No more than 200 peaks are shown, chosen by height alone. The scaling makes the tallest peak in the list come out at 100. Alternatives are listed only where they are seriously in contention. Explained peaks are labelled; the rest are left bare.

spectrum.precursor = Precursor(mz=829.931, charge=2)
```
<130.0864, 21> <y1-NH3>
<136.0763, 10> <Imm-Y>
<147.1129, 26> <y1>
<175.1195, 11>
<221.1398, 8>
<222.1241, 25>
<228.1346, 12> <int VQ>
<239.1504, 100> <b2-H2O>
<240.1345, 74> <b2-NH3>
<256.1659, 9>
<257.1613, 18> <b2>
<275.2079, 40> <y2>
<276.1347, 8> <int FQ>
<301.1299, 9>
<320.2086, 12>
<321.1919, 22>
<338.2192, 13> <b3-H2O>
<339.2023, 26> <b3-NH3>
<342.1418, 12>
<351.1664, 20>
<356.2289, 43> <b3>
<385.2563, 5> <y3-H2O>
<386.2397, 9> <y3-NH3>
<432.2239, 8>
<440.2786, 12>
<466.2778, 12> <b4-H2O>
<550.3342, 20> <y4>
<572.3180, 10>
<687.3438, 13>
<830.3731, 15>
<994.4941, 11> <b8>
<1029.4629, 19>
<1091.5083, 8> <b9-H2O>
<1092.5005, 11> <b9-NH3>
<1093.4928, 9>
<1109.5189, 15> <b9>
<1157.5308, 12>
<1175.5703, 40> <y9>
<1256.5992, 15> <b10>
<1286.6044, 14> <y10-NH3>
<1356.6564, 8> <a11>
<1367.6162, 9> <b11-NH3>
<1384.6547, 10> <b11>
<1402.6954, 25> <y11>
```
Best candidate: QKVQPYLDDFQKK with a sodium ion in place of a proton (+21.982 Da) (unlocalised) [90%]
Protein match: Apolipoprotein A-I (APOA1, A0A9L0RR06)
Residues: 118-130
Taxon: Equus caballus
Observed mass: 1657.847 Da

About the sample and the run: Origin (species): Equus caballus. Sample conditions: material: synovial fluid; health: osteoarthritis; extract: ProteoMiner low-abundance protein enrichment, on-bead tryptic digest. Digestion of the proteins employed trypsin. Instrument of acquisition: Q Exactive.